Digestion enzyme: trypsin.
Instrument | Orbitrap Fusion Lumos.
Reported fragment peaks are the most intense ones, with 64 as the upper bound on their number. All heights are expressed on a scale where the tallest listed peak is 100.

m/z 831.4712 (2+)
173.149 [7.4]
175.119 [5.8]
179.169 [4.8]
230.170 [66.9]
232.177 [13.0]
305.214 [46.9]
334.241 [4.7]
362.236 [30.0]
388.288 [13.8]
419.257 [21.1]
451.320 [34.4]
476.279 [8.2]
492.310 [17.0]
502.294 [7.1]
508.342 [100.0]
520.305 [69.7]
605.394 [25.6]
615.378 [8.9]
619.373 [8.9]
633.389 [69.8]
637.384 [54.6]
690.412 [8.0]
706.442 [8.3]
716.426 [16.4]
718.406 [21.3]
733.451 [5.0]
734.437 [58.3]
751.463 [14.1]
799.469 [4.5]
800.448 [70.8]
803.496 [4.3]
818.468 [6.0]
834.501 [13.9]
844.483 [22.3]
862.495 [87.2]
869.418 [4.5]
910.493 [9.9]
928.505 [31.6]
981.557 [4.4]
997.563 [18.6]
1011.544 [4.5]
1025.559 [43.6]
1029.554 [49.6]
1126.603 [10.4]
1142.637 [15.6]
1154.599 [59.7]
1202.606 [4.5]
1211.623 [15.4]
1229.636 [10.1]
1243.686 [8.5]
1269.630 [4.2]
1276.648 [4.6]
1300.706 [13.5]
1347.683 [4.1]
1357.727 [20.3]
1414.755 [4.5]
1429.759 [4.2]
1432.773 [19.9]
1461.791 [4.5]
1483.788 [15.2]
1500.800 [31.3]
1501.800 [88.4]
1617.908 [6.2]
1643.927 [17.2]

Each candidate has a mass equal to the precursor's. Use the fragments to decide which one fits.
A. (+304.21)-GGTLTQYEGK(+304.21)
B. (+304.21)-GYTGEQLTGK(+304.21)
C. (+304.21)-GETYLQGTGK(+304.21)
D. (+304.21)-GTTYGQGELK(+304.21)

Option: A; peptide: (+304.21)-GGTLTQYEGK(+304.21).

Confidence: 0.99
Ion assignments:
  305.214 whole tag
  334.241 a1
  362.236 b1
  419.257 b2
  451.320 y1
  492.310 a3
  502.294 b3-H2O
  508.342 y2
  520.305 b3
  605.394 a4
  615.378 b4-H2O
  619.373 y3-H2O
  633.389 b4
  637.384 y3
  706.442 a5
  716.426 b5-H2O
  734.437 b5
  800.448 y4
  834.501 a6
  844.483 b6-H2O
  862.495 b6
  910.493 y5-H2O
  928.505 y5
  997.563 a7
  1011.544 y6-H2O
  1025.559 b7
  1029.554 y6
  1126.603 a8
  1142.637 y7
  1154.599 b8
  1211.623 b9
  1243.686 y8
  1300.706 y9